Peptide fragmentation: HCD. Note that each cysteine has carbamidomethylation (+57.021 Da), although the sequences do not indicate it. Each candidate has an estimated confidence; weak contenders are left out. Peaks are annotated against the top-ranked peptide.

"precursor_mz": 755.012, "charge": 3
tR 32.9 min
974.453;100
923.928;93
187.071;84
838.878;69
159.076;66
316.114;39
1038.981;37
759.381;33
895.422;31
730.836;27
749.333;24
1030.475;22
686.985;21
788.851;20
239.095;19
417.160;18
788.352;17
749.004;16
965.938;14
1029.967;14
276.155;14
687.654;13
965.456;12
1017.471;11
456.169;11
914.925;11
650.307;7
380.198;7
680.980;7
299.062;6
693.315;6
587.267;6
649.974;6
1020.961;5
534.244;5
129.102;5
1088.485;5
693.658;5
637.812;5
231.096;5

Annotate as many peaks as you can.
  974.45 y(17)²⁺
  923.93 y(16)²⁺
  187.07 b(2)
  838.88 y(14)²⁺
  159.08 a(2)
  316.11 b(3)
  1038.98 y(18)²⁺
  759.38 y(6)
  895.42 y(15)²⁺
  730.84 y(12)²⁺
  749.33 precursor-NH3³⁺
  1030.48 y(18)-H2O²⁺ isotope
  788.85 y(13)²⁺ isotope
  417.16 b(4)
  788.35 y(13)²⁺
  749.00 precursor-H2O³⁺
  965.94 y(17)-NH3²⁺
  1029.97 y(18)-H2O²⁺
  276.16 y(2)
  965.46 y(17)-H2O²⁺
  1017.47 y(8)
  456.17 b(5)-H2O
  914.93 y(16)-H2O²⁺
  650.31 y(17)³⁺ isotope
  380.20 y(6)²⁺
  587.27 b(6)
  649.97 y(17)³⁺
  534.24 y(4)
  129.10 y(1)-H2O
  637.81 y(10)²⁺
  231.10 internal-ET

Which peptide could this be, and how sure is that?
DAETGLTDGEEKEEPKEEEK, 0.99